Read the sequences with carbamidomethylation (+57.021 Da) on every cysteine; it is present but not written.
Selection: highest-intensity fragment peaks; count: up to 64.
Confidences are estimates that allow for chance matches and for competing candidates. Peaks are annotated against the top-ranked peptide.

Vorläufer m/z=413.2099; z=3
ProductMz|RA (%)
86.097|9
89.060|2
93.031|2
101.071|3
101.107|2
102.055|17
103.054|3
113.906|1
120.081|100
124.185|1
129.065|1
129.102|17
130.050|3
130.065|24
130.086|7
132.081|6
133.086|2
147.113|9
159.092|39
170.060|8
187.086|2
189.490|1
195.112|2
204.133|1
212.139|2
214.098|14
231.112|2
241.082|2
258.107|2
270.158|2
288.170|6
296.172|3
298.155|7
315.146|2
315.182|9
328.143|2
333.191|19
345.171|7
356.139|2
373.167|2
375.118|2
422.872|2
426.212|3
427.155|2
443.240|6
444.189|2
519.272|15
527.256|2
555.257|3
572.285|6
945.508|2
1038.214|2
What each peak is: 147.113 (y1 +K); 333.191 (y2 +W); 519.272 (y3 +W); 555.257 (y7++); 315.182 (b2 +KW); 443.240 (b3 +Q); 572.285 (b4 +E); 129.102 (y1-H2O); 130.086 (y1-NH3); 298.155 (b2-NH3); 426.212 (b3-NH3); 101.107 (a1); 258.107 (internal QE); 315.146 (internal WQ); 345.171 (internal WW-CO); 373.167 (internal WW); 444.189 (internal WQE); 101.071 (imm Q); 102.055 (imm E); 120.081 (imm F); 159.092 (imm W)
Proposed peptide: KWQEFWWK - 0.99
Formula: C64H80N14O12; Backbone bonds with an ion: 7 of 7; Source protein: Leucine--tRNA ligase (leuS, P56457); Protein's organism: Helicobacter pylori; Observed mass: 1236.608 Da; Residues whose order the peaks leave open: none

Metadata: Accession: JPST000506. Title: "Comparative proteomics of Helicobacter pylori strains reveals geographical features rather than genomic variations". Sample details: organism: Helicobacter pylori. The protease here was trypsin.